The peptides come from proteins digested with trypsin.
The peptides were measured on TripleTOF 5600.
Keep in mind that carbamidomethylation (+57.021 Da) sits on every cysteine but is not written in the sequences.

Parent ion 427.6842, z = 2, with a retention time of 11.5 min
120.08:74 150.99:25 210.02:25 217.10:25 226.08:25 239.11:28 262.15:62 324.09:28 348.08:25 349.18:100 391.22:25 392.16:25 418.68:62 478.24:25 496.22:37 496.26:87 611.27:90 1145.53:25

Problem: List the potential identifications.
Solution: QDDFSSR - confident, 98%

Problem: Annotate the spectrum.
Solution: 262.15 = y2, 349.18 = y3, 496.26 = y4, 611.27 = y5, 478.24 = y4-18, 418.68 = p-18^2, 120.08 = imm. F

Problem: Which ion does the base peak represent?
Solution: The signal at m/z 349.18 corresponds to y3, namely the last 3 residues (SSR), charge 1+.